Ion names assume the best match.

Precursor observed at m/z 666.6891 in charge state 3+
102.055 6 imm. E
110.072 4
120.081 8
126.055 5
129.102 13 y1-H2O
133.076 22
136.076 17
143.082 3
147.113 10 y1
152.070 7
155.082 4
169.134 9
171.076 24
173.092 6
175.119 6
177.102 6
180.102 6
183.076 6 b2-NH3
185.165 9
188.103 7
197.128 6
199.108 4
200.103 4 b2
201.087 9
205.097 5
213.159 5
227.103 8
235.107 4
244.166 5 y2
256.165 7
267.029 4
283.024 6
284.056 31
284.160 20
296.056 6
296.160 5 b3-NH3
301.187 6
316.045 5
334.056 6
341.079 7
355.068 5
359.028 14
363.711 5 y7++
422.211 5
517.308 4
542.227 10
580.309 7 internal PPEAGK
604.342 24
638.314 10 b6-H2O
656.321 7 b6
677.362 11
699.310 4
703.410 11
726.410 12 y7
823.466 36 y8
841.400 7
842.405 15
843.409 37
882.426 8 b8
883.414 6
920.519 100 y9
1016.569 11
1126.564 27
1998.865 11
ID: QALLDDPEPVPPPEAGKPK, probability 85%
Chemical formula: C90H144N22O29
Theoretical neutral mass: 1997.0470 Da
Precursor mass error: -0.7 ppm
Explained intensity: 33%
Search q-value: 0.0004
From protein: Hedgehog acyltransferase like, a isoform X1 (hhatla, A0AC58GJZ3)
Residues: 498-516
Protein's organism: Danio rerio
Observed mass: 1997.045 Da

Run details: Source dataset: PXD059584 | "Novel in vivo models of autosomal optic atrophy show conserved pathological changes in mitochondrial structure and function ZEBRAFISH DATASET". Sampled organism(s): Danio rerio. Experimental condition: material: larval heads. Digestion was done with trypsin. What were the spectra measured on? Q Exactive. The software merged each recognised isotope cluster into one peak at charge 1.